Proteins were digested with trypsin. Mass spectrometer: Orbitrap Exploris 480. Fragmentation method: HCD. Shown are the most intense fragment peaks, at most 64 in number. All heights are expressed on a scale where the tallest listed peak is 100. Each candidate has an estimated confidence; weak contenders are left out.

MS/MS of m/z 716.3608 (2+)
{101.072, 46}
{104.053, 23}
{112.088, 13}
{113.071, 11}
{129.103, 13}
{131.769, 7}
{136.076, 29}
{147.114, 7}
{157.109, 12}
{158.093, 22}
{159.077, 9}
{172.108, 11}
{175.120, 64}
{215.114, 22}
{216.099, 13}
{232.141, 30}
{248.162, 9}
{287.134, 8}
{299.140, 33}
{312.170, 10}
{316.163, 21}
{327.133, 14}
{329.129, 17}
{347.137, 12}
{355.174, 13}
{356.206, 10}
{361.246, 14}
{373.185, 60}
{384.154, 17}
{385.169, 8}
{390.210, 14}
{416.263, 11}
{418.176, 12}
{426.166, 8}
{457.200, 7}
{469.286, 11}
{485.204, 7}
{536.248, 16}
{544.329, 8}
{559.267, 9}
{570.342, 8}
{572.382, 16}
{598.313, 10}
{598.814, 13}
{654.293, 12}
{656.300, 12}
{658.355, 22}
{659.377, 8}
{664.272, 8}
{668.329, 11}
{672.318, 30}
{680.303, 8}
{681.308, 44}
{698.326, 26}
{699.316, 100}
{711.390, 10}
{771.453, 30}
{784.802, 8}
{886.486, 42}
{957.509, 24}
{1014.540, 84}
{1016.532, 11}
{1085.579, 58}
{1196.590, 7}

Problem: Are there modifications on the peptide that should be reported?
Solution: No modification to report.

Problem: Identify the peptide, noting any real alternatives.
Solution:
1. MSQAGADLNQAIGR [firm]

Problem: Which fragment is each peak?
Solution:
mz,ion
101.072,imm. Q
104.053,imm. M
112.088,imm. R-NH3
157.109,y(1)-H2O+
158.093,y(1)-NH3+
175.120,y(1)+
215.114,y(2)-NH3+
232.141,y(2)+
329.129,b(3)-H2O+
347.137,b(3)+
416.263,y(4)+
418.176,b(4)+
544.329,y(5)+
598.313,y(12)-H2O++
598.814,y(12)-NH3++
658.355,y(6)+
771.453,y(7)+
886.486,y(8)+
957.509,y(9)+
1014.540,y(10)+
1085.579,y(11)+
1196.590,y(12)-NH3+

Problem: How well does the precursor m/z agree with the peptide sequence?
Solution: The calculated m/z is 716.3541, so the error is +9.4 ppm.

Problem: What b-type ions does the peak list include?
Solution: b3 and b4.